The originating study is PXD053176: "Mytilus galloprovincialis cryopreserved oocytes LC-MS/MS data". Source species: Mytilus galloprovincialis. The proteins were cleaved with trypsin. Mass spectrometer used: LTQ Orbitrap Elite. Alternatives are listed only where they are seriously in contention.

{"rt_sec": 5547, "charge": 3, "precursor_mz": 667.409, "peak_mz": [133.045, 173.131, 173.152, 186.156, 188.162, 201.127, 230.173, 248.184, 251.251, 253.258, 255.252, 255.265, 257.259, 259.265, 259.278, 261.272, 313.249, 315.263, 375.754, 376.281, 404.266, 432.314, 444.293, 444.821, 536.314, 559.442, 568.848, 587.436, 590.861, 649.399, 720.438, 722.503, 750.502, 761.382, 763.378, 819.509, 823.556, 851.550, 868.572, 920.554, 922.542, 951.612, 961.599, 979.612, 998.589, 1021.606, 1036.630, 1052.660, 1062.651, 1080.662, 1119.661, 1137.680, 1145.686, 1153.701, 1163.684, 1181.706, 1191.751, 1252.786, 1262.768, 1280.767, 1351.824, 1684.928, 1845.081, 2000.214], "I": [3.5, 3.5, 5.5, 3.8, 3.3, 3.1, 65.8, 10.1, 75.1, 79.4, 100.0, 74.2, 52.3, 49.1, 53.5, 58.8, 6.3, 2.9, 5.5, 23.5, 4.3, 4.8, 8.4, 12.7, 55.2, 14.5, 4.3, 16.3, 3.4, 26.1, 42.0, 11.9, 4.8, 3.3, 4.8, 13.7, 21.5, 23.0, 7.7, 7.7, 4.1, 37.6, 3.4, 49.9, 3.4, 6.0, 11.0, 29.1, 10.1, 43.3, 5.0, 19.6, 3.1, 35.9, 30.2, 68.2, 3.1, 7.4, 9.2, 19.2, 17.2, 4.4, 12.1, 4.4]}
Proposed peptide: [TMT6plex]-K[TMT6plex]YTQTTVAIC[Carbamidomethyl]K[TMT6plex], probability 0.90
Modified residues: a TMT 6/10/11-plex tag on the N-terminus, a TMT 6/10/11-plex tag on K1, carbamidomethylation on C10 and a TMT 6/10/11-plex tag on K11 | Calculated monoisotopic mass: 1999.1745 Da | Matched intensity: 44% | Bonds covered: 10 of 10 | Protein match: Uncharacterized protein (MGAL_10B022346, A0A8B6ETT5) | Precursor neutral mass: 1999.205 Da | Residues whose order the peaks leave open: none
Peaks accounted for: {"376.281": "y1", "536.314": "y2", "649.399": "y3", "720.438": "y4", "819.509": "y5", "920.554": "y6", "1021.606": "y7", "587.436": "b1", "750.502": "b2", "375.754": "b2²⁺", "851.550": "b3", "979.612": "b4", "1080.662": "b5", "1181.706": "b6", "1351.824": "b8", "961.599": "b4-H2O", "1062.651": "b5-H2O", "1262.768": "b7-H2O", "559.442": "a1", "722.503": "a2", "823.556": "a3", "951.612": "a4", "1052.660": "a5", "2000.214": "precursor", "133.045": "imm(C(cam))", "230.173": "tag ion"}